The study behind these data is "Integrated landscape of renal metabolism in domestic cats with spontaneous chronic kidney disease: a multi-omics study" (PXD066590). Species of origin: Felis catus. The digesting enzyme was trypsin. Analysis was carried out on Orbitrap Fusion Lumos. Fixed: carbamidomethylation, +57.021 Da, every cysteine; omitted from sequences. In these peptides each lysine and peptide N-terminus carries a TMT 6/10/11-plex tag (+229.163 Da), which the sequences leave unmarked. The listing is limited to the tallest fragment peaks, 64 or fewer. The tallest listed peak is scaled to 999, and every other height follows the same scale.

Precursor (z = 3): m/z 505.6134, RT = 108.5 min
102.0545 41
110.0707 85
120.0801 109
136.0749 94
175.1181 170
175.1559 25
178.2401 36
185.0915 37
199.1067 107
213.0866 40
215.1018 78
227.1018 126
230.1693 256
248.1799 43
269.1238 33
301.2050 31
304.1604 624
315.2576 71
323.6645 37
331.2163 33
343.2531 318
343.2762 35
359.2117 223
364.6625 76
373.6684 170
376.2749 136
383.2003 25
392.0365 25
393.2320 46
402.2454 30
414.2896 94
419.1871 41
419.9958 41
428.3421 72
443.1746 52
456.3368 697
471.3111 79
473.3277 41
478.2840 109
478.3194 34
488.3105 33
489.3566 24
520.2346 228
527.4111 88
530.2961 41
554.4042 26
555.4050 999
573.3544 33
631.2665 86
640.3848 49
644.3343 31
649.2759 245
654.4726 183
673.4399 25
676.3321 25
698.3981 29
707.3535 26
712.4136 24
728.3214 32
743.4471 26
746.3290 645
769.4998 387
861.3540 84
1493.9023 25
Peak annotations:
175.1181,y1 +R
304.1604,y2 +E
419.1871,y3 +D
520.2346,y4 +T
649.2759,y5 +E
746.3290,y6 +P
373.6684,y6++
861.3540,y7 +D
343.2531,b1 +L
456.3368,b2 +L
555.4050,b3 +V
654.4726,b4 +V
769.4998,b5 +D
631.2665,y5-H2O
728.3214,y6-H2O
364.6625,y6-H2O++
315.2576,a1
428.3421,a2
527.4111,a3
185.0915,DP-CO internal
199.1067,PE-CO internal
213.0866,DP internal
215.1018,VD internal
227.1018,PE internal
443.1746,DPET internal
102.0545,imm E
230.1693,tag ion
Best hit: LLVVDPETDER (0.99)
PTMs: only the fixed ones
Elemental formula: C63[13C]4H112N15[15N]O23
Calculated monoisotopic mass: 1513.8191 Da
Precursor mass error: -0.5 ppm
Matched intensity: 76%
Cleavages seen: 10 of 10
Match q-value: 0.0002
Neutral mass: 1513.818 Da